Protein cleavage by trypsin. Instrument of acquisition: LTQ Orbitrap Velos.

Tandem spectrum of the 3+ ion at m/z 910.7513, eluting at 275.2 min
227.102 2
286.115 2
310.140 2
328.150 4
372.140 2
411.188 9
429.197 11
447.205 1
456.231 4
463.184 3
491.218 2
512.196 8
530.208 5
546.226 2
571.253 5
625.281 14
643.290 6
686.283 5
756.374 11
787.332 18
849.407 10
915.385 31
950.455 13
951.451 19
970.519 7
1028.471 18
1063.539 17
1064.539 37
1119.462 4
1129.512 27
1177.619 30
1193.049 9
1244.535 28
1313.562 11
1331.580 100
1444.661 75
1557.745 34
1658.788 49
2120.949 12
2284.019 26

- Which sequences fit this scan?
  (+42.01)-TTTTYTDM(+15.99)VTLLSDTLQTDDGHSR
Est. probability: 0.99

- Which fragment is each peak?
  - b2-18, 227.102
- b3-18, 328.150
- b4-18, 429.197
- b4, 447.205
- y4, 456.231
- internal TDM(+15.99)V, 463.184
- y5, 571.253
- y6, 686.283
- y7, 787.332
- y8, 915.385
- y9, 1028.471
- y10, 1129.512
- y21^2, 1193.049
- y11, 1244.535
- y12-18, 1313.562
- y12, 1331.580
- y13, 1444.661
- y14, 1557.745
- y15, 1658.788
- y19, 2120.949
- y20, 2284.019

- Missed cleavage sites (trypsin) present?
  Missed sites: 0.

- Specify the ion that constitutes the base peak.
  Ion: y12. m/z: 1331.580. Corresponds to the last 12 residues (SDTLQTDDGHSR), charge 1+.